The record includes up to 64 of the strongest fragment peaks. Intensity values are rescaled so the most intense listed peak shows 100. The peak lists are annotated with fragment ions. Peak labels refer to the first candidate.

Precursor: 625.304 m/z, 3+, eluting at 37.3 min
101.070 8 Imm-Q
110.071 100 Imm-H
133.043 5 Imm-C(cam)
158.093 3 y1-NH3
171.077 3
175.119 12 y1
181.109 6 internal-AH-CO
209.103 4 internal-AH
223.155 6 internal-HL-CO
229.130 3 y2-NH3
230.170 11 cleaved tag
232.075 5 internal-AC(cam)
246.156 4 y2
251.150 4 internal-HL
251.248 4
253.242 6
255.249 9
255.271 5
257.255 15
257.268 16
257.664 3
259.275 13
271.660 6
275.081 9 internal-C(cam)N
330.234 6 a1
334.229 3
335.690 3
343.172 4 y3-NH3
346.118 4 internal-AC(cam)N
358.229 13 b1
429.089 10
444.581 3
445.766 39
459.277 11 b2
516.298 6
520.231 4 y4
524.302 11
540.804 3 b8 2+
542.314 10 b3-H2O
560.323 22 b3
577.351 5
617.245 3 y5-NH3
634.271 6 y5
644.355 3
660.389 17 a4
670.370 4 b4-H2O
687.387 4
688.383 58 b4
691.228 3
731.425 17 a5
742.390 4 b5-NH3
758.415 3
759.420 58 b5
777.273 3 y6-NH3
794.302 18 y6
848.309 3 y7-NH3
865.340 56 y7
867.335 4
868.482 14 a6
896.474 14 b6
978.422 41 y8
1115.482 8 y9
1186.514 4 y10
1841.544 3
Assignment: (tmt)-QTTQAHLAC(cam)NC(cam)NAR
Confidence: high
PTMs: a TMT 6/10/11-plex tag on the N-terminus, carbamidomethylation on C9 and carbamidomethylation on C11
Monoisotopic mass: 1872.8886 Da
Matched intensity: 76%
Bond coverage: 12 of 13

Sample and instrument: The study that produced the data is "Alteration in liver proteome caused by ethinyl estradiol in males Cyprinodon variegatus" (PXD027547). Sample from Cyprinodon variegatus. Recorded for this sample: run type: fraction series; material: liver; sex: male; TMT mix: 5 ethinyl estradiol 100 ng/L pools and 5 solvent control (DMSO) pools; time: 7 days exposure. Peptides were generated by digestion with trypsin. Instrument used: LTQ Orbitrap Elite.